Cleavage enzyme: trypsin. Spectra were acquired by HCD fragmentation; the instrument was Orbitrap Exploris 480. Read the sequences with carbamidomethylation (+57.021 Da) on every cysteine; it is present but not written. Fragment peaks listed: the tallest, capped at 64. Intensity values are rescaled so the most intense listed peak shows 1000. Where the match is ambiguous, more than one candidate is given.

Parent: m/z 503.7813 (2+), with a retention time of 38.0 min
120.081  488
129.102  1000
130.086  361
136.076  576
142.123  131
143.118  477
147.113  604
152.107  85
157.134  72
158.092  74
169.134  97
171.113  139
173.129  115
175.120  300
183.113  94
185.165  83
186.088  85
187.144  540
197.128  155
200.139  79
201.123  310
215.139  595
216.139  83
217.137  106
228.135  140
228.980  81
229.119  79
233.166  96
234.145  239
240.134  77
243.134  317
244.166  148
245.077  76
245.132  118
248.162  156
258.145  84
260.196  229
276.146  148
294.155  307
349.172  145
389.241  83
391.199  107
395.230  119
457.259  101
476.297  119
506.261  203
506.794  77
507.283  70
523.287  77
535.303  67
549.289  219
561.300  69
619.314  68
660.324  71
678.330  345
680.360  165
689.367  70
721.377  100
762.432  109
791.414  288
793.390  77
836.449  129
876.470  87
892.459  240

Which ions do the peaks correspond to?
147.113  y1 +K
260.196  y2 +L
389.241  y3 +E
680.360  y6 +YGA
836.449  y8 +GV
171.113  b2 +GI
228.135  b3 +G
129.102  y1-H2O
130.086  y1-NH3
143.118  a2
200.139  a3
391.199  internal VYGA
136.076  imm. Y

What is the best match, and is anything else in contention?
GIGVYGAELK
Confidence: 0.99

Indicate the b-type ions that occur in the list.
b2 and b3.

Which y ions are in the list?
y1, y2, y3, y6 and y8.